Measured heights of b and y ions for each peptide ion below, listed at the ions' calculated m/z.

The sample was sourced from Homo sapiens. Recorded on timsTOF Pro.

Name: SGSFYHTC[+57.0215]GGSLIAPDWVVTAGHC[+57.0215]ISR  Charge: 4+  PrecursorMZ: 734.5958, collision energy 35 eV
784.886 / 100 (y14++)
749.367 / 62 (y13++)
1000.499 / 57 (y9)
672.325 / 55 (y5)
643.327 / 54 (y11++)
451.219 / 53 (y8++)
729.346 / 52 (y6)
627.764 / 51 (b12++)
571.222 / 48 (b11++)
780.331 / 45 (b7)
1254.521 / 37 (b12)
262.151 / 35 (y2)
1054.405 / 35 (b10)
997.383 / 30 (b9)
1367.605 / 25 (b13)
1078.522 / 20 (y20++)
1099.568 / 19 (y10)
365.177 / 16 (y6++)
800.383 / 16 (y7)
1141.437 / 15 (b11)
901.431 / 5 (y8)

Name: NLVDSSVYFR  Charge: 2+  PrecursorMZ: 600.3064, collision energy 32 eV
758.383 / 100 (y6)
873.410 / 88 (y7)
228.134 / 59 (b2)
584.319 / 59 (y4)
485.251 / 56 (y3)
671.351 / 40 (y5)
878.425 / 36 (b8)
715.362 / 30 (b7)
972.479 / 27 (y8)

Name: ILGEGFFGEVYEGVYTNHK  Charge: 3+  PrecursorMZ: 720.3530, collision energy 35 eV
698.331 / 100 (y12++)
227.175 / 90 (b2)
966.942 / 67 (y17++)
771.865 / 66 (y13++)
1110.521 / 65 (y9)
947.458 / 63 (y8)
1049.530 / 59 (b10)
617.329 / 59 (b6)
950.462 / 51 (b9)
1338.632 / 49 (y11)
1395.654 / 47 (y12)
761.394 / 35 (y6)
662.326 / 28 (y5)
818.416 / 8 (y7)

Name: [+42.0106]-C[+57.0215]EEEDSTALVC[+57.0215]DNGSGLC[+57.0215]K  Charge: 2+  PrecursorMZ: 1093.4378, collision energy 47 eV
461.134 / 100 (b3)
1109.471 / 98 (y10)
735.345 / 75 (y7)
1010.403 / 67 (y9)
477.249 / 66 (y4)
850.372 / 66 (y8)
307.143 / 62 (y2)
705.203 / 51 (b5)
420.228 / 49 (y3)
792.235 / 47 (b6)
590.176 / 45 (b4)
893.283 / 45 (b7)
1293.593 / 41 (y12)
1176.473 / 40 (b10)
1596.699 / 38 (y15)
621.302 / 38 (y6)
332.091 / 36 (b2)
1222.555 / 34 (y11)
1394.640 / 23 (y13)
964.320 / 22 (b8)
1077.404 / 5 (b9)